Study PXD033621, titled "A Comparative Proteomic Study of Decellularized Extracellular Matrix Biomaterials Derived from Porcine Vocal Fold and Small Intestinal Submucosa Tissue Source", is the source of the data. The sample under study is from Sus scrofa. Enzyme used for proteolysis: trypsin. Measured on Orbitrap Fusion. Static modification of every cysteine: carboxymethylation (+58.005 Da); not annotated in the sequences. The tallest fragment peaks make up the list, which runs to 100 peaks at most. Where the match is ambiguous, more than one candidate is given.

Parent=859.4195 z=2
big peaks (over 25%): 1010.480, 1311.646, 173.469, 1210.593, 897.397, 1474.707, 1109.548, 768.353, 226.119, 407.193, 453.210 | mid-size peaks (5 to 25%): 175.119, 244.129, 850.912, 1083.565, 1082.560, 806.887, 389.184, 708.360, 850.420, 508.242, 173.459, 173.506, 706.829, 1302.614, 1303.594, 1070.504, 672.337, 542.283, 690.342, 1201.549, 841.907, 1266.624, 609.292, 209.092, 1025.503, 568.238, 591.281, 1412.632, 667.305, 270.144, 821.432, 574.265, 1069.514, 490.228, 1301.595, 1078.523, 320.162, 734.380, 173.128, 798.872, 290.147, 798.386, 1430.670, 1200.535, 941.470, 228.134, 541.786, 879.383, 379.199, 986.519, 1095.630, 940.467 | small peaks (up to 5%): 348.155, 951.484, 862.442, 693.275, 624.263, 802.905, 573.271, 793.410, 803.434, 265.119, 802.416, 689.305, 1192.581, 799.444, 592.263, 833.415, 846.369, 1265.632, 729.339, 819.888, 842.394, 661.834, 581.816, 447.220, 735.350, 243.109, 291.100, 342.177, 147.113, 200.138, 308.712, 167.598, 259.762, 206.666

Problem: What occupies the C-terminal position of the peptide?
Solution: The residue is arginine (R).

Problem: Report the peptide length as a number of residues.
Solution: It has 14 residues.

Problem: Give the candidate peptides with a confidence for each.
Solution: DKYTTVLETVDYDR
P(correct): 99%

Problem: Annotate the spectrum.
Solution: y1 = 175.12 | y2 = 290.15 | y3 = 453.21 | y4 = 568.24 | y5 = 667.31 | y6 = 768.35 | y7 = 897.40 | y8 = 1010.48 | y9 = 1109.55 | y10 = 1210.59 | y11 = 1311.65 | y12 = 1474.71 | b2 = 244.13 | b3 = 407.19 | b4 = 508.24 | b5 = 609.29 | b6 = 708.36 | b11 = 1265.63 | y7-H2O = 879.38 | y10-H2O = 1192.58 | y12-NH3²⁺ = 729.34 | b2-H2O = 226.12 | b3-H2O = 389.18 | b4-H2O = 490.23 | b5-H2O = 591.28 | b5-NH3 = 592.26 | b6-H2O = 690.34 | b7-H2O = 803.43 | a3 = 379.20 | parent-H2O²⁺ = 850.42 | parent-NH3²⁺ = 850.91 | internal YT = 265.12

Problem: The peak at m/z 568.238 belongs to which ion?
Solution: m/z 568.238, ion y4, the last 4 residues (DYDR), charge 1+.

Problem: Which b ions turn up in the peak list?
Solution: b2, b3, b4, b5, b6 and b11.

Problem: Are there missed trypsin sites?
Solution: Missed cleavage count: 1; located after K2.

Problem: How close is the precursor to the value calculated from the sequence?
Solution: That is an error of +2.2 ppm, since the calculated m/z is 859.4176.